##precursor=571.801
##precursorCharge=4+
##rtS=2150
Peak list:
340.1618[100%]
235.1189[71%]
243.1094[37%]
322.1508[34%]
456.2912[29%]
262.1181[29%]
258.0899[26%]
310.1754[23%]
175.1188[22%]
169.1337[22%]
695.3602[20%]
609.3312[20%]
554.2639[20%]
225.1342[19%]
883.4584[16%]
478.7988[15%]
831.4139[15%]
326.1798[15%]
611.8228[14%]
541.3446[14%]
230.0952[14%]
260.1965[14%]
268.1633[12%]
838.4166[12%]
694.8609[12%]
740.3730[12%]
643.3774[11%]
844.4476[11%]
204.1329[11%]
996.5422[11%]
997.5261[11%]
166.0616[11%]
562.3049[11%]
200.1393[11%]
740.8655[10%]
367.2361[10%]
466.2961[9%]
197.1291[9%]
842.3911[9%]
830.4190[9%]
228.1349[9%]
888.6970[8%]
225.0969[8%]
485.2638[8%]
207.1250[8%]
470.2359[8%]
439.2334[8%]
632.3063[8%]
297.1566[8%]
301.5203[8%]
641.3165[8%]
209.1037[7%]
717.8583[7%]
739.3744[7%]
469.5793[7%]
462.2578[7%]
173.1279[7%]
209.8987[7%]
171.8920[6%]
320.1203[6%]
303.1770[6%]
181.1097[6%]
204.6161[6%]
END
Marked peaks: 243.1094 y2, 340.1618 y3, 439.2334 y4, 609.3312 y6, 228.1349 b2, 485.2638 b5, 611.8228 b12^2, 740.3730 b14^2, 838.4166 b16^2, 225.0969 y2-H2O, 322.1508 y3-H2O, 297.1566 b3-H2O, 996.5422 b10-H2O, 200.1393 a2, 268.1633 internal PVA, 367.2361 internal PVAV
Candidates, best first:
  [+57.0215]-IGSVAHAALHHAPC[+57.0215]PVAVVPHS 0.30
Measured neutral mass: 2283.175 Da

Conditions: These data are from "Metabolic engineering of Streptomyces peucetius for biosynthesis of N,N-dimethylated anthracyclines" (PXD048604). Biological source: Streptomyces peucetius subsp. caesius. The digesting enzyme was trypsin. Spectra were acquired by HCD fragmentation; the instrument was Q Exactive HF.